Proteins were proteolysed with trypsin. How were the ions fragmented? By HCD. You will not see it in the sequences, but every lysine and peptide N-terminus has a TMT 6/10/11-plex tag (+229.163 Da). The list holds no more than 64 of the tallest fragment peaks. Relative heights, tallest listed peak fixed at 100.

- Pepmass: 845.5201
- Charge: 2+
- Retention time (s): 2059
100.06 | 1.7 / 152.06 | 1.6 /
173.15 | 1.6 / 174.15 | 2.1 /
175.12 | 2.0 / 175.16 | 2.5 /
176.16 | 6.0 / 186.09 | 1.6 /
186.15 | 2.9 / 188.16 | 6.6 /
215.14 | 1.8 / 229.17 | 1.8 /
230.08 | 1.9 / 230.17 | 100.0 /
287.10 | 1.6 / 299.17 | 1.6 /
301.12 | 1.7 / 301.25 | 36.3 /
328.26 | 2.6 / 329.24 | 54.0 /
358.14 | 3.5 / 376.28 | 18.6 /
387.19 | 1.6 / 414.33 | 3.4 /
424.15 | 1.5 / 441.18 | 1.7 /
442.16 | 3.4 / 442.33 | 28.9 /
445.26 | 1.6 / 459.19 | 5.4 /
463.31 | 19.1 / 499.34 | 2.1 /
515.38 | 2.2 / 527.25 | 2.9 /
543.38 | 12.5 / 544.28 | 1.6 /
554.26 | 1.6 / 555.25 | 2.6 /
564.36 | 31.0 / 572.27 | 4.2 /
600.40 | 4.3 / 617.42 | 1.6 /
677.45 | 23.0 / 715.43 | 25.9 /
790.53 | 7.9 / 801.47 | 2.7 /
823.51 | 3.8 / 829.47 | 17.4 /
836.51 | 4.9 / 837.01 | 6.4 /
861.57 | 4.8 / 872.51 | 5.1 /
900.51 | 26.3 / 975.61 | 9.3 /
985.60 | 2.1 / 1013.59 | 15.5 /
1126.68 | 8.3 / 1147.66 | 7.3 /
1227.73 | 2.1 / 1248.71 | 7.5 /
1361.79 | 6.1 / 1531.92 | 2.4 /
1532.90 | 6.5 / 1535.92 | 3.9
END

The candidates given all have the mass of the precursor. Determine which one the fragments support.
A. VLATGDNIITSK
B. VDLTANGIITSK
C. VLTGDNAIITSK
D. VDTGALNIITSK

Which one? C, VLTGDNAIITSK.

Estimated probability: 99%
Peak annotations: 186.09 int. NA; 215.14 int. LT; 230.17 intact tag; 287.10 int. GDN; 299.17 int. NAI; 301.12 int. DNA; 301.25 a(1); 329.24 b(1); 358.14 int. GDNA; 376.28 y(1); 387.19 int. LTGD; 414.33 a(2); 442.33 b(2); 463.31 y(2); 515.38 a(3); 543.38 b(3); 564.36 y(3); 600.40 b(4); 677.45 y(4); 715.43 b(5); 790.53 y(5); 801.47 a(6); 829.47 b(6); 836.51 p-H2O 2+; 837.01 p-NH3 2+; 861.57 y(6); 872.51 a(7); 900.51 b(7); 975.61 y(7); 985.60 a(8); 1013.59 b(8); 1126.68 b(9); 1147.66 y(9); 1227.73 b(10); 1248.71 y(10); 1361.79 y(11)